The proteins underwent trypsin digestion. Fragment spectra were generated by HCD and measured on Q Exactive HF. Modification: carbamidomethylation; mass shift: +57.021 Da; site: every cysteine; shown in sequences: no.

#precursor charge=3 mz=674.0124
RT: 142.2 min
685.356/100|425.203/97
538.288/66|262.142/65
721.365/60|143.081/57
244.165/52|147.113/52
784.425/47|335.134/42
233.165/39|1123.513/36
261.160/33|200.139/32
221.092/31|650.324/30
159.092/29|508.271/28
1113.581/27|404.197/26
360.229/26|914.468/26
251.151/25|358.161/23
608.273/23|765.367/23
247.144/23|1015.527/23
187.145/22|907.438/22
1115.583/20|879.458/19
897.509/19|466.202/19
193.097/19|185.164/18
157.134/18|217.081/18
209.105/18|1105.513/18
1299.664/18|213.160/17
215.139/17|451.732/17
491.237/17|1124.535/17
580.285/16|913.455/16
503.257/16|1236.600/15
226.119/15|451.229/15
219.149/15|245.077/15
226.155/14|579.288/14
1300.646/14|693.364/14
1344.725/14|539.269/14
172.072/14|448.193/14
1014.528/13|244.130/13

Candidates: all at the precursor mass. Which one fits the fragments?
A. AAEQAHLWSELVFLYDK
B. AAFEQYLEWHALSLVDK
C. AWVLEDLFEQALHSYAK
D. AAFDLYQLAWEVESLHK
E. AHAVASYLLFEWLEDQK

A

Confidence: firm
Labelled peaks: 143.081 [b2] | 147.113 [y1] | 159.092 [W immonium] | 185.164 [int(LV-CO)] | 209.105 [int(AH)] | 213.160 [int(LV)] | 217.081 [int(SE)] | 219.149 [int(VF-CO)] | 233.165 [int(FL-CO)] | 244.130 [a3] | 247.144 [int(VF)] | 251.151 [int(HL)] | 261.160 [int(FL)] | 262.142 [y2] | 360.229 [int(LVF)] | 425.203 [y3] | 466.202 [int(EQAH)] | 538.288 [y4] | 580.285 [a6] | 608.273 [b6] | 685.356 [y5] | 693.364 [a7] | 721.365 [b7] | 784.425 [y6] | 897.509 [y7] | 907.438 [b8] | 1105.513 [b10-H2O] | 1113.581 [y9] | 1123.513 [b10] | 1236.600 [b11] | 1299.664 [y10]